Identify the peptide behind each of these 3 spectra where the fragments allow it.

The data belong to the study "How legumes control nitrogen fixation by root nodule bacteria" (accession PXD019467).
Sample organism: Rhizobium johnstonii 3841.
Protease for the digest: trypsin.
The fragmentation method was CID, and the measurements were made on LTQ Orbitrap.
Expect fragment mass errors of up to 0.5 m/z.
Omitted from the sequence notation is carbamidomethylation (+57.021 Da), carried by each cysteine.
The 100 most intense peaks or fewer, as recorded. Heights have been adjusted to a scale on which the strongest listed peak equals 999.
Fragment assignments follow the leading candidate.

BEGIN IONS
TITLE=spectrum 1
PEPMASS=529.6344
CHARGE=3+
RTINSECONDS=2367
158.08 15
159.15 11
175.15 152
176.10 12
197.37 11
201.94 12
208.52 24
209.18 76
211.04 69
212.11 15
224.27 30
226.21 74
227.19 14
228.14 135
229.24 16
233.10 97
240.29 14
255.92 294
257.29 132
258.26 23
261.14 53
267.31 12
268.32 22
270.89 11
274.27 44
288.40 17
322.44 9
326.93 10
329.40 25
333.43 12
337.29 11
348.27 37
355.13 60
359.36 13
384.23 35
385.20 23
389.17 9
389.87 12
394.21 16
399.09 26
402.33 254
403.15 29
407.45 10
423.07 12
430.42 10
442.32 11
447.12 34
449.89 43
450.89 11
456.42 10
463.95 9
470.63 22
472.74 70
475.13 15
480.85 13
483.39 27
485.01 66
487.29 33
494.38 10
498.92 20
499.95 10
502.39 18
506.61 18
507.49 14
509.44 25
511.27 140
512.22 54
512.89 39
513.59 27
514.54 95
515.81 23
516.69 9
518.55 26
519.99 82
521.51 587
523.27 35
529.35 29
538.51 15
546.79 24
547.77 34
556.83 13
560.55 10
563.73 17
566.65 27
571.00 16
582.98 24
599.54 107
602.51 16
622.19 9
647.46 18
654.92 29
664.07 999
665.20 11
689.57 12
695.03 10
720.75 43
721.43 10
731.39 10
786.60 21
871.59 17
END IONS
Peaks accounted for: 514.54 y10++, 664.07 y13++ +EGI, 261.14 b2 +FI, 521.51 b9++, 228.14 y2-H2O, 233.10 a2, 599.54 y12++ or b11++
Candidate: FIEGIRPDLVGSGVK
P(correct): 0.90

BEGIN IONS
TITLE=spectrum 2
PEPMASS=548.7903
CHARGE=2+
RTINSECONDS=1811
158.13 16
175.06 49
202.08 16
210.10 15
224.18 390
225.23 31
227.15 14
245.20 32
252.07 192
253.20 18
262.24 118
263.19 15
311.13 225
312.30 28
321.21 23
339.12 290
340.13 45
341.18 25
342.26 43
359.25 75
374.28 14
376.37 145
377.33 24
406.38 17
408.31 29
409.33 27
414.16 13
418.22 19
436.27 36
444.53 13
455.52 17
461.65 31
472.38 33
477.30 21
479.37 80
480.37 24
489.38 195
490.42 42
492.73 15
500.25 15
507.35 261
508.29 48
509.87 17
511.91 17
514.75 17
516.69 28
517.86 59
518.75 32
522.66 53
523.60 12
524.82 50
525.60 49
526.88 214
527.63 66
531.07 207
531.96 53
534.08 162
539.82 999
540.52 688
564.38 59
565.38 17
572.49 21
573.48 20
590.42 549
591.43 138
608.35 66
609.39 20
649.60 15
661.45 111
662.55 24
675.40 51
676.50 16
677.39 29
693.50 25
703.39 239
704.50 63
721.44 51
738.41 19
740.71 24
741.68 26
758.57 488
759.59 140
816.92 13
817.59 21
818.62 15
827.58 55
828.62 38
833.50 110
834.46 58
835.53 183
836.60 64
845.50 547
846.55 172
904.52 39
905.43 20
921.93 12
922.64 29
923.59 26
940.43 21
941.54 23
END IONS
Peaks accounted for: -
Candidate: not identified

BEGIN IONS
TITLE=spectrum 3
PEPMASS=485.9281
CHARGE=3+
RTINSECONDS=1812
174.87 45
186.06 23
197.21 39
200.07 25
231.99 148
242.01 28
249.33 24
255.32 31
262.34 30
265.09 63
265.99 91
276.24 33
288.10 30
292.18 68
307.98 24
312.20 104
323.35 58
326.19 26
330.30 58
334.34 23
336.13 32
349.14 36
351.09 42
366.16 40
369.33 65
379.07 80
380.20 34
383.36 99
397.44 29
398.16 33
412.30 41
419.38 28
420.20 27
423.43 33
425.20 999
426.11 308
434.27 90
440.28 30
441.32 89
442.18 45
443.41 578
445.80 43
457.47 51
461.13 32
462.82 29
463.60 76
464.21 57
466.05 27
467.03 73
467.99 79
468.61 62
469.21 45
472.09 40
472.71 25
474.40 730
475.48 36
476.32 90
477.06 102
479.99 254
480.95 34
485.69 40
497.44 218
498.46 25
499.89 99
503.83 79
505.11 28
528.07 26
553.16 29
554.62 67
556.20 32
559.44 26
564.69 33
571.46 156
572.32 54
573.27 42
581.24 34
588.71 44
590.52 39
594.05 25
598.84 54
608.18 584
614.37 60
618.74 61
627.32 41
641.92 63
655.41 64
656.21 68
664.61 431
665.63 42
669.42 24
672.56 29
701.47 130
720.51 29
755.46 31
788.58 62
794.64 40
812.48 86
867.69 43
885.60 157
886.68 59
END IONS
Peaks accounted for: 312.20 y2 +HR, 383.36 y3 +A, 497.44 y4 +N, 701.47 y6 +GF, 788.58 y7 +S, 885.60 y8 +P, 443.41 y8++, 499.89 y9++ +I, 608.18 y11++ +SE, 664.61 y12++ +L, 571.46 b5, 755.46 b7 +PS, 812.48 b8 +G, 434.27 y8-H2O++, 441.32 b4-NH3, 498.46 y4 13C, 572.32 b5 13C, 886.68 y8 13C
Candidate: KLSEIPSGFNAHR
P(correct): 0.99